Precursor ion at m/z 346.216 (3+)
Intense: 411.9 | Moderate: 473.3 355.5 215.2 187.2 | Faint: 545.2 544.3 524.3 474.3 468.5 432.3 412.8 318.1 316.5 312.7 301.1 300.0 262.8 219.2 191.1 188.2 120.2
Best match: TLIGQHIVR
Estimated confidence: 0.90
PTMs: none; Formula: C46H81N15O12; Calculated monoisotopic mass: 1035.6189 Da; Matched intensity: 78%; Bond coverage: 3 of 8; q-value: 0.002; Residues the ladder does not order: G4-R9
Identified fragments: y6(2+) = 355.5 | y7(2+) = 411.9 | y8(2+) = 468.5 | b2 = 215.2 | a2 = 187.2

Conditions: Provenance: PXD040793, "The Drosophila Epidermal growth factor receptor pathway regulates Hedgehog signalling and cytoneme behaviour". The sample is from Drosophila melanogaster. The peptides result from digestion with trypsin. Acquisition: CID on LTQ Orbitrap Velos. Fragment m/z values are accurate only to about 0.5.